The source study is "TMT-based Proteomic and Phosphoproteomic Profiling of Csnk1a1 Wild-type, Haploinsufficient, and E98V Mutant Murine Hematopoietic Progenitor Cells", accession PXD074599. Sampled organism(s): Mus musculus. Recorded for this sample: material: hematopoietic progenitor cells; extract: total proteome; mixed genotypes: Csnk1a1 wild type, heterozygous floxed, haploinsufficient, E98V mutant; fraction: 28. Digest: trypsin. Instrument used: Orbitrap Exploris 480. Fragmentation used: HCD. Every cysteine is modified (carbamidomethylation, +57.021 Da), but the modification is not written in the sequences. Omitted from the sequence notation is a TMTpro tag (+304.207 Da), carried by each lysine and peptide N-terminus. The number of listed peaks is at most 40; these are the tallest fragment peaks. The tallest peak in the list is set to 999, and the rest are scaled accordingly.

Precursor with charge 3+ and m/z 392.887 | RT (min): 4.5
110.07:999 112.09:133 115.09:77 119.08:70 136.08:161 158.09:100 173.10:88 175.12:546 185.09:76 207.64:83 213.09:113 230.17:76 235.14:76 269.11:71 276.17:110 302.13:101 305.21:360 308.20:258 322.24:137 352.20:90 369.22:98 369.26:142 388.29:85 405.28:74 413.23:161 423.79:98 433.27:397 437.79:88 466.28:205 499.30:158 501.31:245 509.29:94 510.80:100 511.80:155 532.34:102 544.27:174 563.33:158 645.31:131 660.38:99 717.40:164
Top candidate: QVTMHTR
Posterior probability: 99%
Molecular formula: C43[13C]7H86N14[15N]2O14S; Intensity explained: 50%; Bond coverage: 6 of 6; Precursor neutral mass: 1175.639 Da
Fragment matches: y1 175.12 | y2 276.17 | y3 413.23 | y4 544.27 | y5 645.31 | b1 433.27 | b2 532.34 | y1-NH3 158.09 | a1 405.28 | internal MH 269.11 | imm H 110.07 | imm R-NH3 112.09 | tag ion 305.21